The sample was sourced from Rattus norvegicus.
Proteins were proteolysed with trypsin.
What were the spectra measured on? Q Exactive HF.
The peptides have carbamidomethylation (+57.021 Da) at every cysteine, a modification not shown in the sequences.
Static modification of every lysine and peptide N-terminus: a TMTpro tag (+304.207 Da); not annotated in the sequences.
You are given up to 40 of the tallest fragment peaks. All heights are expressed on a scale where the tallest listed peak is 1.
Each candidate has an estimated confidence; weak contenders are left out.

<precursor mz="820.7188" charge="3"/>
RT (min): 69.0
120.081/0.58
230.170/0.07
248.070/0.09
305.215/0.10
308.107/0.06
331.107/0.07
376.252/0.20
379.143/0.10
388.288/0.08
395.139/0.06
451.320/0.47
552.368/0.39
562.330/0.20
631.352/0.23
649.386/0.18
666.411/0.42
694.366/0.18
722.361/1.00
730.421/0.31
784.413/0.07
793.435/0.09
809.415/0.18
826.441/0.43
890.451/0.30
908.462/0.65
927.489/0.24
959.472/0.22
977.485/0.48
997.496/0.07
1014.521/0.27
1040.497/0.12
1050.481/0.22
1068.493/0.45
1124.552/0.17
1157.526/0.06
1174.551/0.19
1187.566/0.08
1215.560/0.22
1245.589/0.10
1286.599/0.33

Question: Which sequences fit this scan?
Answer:
1. AWCVSCFACSTCNTK (99%)

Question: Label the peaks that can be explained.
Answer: b3 at 722.361, b5 at 908.462, imm F at 120.081, y1 at 451.320, b6 at 1068.493, y4 at 826.441, y3 at 666.411, y2 at 552.368, b8 at 1286.599, b5-H2O at 890.451, y6 at 1014.521, y5 at 927.489, b7 at 1215.560, b6-H2O at 1050.481, b1 at 376.252, b2 at 562.330, y7 at 1174.551, y4-NH3 at 809.415, y3-NH3 at 649.386, a3 at 694.366, a6 at 1040.497, y8 at 1245.589, CFA internal at 379.143, intact tag at 305.215, SC internal at 248.070, a7 at 1187.566, y6-NH3 at 997.496, SCF internal at 395.139, y7-NH3 at 1157.526, CF internal at 308.107

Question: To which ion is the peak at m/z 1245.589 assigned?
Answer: The ion y8 gives the peak at m/z 1245.589; it corresponds to the last 8 residues (ACSTCNTK), charge 1+.

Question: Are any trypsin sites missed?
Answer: No, none.

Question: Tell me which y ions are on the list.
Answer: y1, y2, y3, y4, y5, y6, y7 and y8.

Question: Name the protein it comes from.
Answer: LIM and senescent cell antigen-like-containing domain protein (RGD1560732_predicted, A6K3T2), residues 351 to 365 (other genes whose proteins hold it: 1).